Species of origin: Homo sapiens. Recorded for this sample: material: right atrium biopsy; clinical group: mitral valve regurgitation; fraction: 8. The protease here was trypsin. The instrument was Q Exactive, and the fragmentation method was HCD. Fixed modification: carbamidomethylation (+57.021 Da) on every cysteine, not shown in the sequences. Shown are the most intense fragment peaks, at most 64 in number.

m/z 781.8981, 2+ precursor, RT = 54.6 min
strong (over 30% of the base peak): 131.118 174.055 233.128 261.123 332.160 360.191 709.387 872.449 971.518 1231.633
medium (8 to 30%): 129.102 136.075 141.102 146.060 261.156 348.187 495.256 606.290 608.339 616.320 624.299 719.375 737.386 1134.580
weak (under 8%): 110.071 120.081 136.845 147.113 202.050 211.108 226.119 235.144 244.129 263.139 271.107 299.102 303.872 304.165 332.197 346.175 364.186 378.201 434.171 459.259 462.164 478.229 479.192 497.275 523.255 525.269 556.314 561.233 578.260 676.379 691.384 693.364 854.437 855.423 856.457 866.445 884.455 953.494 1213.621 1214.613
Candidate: IW[Dioxidation]PYVYTLFSNK
Reliability: 0.90
Other contenders: none
Formula: C77H107N15O20 | Error: -0.0 ppm | Backbone bonds with an ion: 10 of 11 | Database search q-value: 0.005 | Protein: Adenylate kinase 4, mitochondrial (AK4, P27144) | Position in protein: 202-213 | Measured neutral mass: 1561.782 Da
Annotated peaks: {"y10": 1231.633, "y7": 872.449, "y8": 971.518, "int(PY)": 261.123, "int(PY-CO)": 233.128, "b2": 332.160, "int(PYV)": 360.191, "y6": 709.387, "y4": 495.256, "y9": 1134.580, "y5": 608.339, "y3": 348.187, "y10++": 616.320, "Y immonium": 136.075, "y1-H2O": 129.102, "int(PYVYTL)": 737.386, "int(PYVYT)": 624.299, "y2": 261.156, "int(PYVY)": 523.255, "y10-NH3": 1214.613, "y10-H2O": 1213.621, "int(W[Dioxidation]PY)": 479.192, "a2": 304.165, "y1": 147.113, "F immonium": 120.081, "int(YTLF)": 525.269, "int(YV-CO)": 235.144, "y7-H2O": 854.437, "int(YV)": 263.139, "int(YTL)": 378.201, "y7-NH3": 855.423, "int(VYT-H2O)": 346.175, "y4-NH3": 478.229, "int(VYT)": 364.186, "y2-NH3": 244.129, "int(W[Dioxidation]PYV)": 578.260}